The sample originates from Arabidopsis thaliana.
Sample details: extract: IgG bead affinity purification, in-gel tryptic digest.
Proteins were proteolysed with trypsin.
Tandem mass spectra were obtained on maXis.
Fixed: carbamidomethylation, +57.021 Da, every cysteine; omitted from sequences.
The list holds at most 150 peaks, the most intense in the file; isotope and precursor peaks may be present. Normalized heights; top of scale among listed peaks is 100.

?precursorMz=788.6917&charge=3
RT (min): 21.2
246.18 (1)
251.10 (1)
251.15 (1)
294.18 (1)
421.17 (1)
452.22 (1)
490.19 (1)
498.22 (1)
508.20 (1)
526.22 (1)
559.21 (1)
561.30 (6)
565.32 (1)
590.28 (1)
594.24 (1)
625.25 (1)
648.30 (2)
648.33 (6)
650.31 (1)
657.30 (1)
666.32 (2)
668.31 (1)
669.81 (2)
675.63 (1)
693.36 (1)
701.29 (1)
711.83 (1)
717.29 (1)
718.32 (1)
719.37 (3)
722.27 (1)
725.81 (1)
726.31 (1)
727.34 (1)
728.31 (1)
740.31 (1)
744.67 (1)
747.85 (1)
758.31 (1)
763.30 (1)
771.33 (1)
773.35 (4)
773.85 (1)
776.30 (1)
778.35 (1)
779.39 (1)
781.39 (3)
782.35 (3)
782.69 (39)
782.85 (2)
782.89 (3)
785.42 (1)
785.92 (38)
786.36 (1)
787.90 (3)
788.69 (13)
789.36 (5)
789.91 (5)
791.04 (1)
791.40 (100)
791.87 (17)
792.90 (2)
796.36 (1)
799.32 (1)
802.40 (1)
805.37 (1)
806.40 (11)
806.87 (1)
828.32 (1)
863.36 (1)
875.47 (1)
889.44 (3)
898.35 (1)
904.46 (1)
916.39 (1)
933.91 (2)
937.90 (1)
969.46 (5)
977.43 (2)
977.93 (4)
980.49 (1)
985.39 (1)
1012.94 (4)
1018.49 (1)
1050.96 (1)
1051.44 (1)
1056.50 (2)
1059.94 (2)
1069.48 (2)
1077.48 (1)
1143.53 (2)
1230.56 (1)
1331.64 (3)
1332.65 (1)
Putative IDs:
- EPLASEEDGTKDESEEKEDVK (90%)
Modified residues: none
Molecular formula: C96H154N24O45
Share of listed intensity explained: 21%
Cleavages seen: 8 of 20
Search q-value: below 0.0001
Measured neutral mass: 2363.053 Da
Residues whose order the peaks leave open: E1-P2, E6-T10, K11-E13, S14-K17, E18-D19, V20-K21
Labelled peaks: parent-H2O+++ 782.69, parent+++ 788.69, y17++ 13C 977.93, y18++ 1012.94, y17++ 977.43, b19++ 1059.94, y19++ 1069.48, y16++ 933.91, y11++ 668.31, y18+++ 675.63, b19-NH3++ 1051.44, y14-NH3++ 796.36, y2+ 246.18, b19-H2O++ 1050.96, b17++ 937.90, b13++ 701.29